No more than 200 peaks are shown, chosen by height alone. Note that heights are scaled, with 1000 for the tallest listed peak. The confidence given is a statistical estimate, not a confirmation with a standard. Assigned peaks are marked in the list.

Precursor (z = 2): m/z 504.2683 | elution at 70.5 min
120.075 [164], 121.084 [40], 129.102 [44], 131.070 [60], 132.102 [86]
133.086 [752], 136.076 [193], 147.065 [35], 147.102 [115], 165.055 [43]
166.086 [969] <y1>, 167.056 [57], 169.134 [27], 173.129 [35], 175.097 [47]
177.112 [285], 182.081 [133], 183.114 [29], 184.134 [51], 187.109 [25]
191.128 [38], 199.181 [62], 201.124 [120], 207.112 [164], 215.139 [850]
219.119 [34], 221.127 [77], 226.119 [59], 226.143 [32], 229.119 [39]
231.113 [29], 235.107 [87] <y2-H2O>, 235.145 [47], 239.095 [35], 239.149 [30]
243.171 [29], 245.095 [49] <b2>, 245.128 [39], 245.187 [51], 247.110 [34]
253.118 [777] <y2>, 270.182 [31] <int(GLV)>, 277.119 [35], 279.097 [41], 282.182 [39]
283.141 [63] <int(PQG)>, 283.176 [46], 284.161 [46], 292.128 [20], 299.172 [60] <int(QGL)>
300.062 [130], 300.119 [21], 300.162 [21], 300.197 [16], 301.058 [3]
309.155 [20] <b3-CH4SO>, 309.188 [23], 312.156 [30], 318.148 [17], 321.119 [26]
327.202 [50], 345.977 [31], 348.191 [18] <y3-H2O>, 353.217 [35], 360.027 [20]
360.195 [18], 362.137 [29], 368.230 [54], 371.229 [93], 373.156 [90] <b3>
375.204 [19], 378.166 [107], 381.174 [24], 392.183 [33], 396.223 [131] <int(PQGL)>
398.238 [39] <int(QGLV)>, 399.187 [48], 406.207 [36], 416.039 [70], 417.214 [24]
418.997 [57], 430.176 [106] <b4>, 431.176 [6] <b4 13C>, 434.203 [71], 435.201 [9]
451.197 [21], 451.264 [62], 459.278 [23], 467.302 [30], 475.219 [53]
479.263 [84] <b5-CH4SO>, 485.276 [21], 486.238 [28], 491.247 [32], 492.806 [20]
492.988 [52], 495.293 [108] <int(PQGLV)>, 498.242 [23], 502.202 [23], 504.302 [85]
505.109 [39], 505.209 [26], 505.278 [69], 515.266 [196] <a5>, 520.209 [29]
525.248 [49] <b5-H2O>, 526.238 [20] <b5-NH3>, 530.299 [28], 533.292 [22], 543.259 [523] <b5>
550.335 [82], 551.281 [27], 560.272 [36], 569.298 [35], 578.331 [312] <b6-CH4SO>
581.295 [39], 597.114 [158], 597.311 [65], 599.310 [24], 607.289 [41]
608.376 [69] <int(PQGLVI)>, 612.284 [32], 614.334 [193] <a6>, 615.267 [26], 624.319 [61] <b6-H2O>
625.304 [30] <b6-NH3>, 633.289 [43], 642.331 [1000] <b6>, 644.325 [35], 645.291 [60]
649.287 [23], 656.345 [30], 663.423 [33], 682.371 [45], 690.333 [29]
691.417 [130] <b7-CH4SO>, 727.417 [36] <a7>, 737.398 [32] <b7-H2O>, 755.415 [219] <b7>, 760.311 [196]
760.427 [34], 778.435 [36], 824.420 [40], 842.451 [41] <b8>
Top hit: M(ox)PQGLVISF (0.99)
Molecular formula: C46H74N10O13S; Monoisotopic mass: 1006.5158 Da; Error: +6.2 ppm; Matched intensity: 44%; Bond coverage: 7 of 8; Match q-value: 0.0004; Protein: Mitotic checkpoint serine/threonine-protein kinase BUB1 (BUB1, O43683); Position in protein: 889-897; Organism: Homo sapiens; Residues the ladder does not order: M1-P2

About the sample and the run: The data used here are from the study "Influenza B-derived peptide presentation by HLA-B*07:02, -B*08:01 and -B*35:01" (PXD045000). Sample organism: Homo sapiens. Recorded for this sample: strain: C1R.B*35:01; material: B-lymphoblastoid cells; genotype: transfected with HLA-B*35:01; treatment: uninfected; extract: HLA class I peptides immunopurified with W6/32 antibody; fraction: pool 5. A protease was not used on the sample before the peptides were measured. What were the spectra measured on? Q Exactive.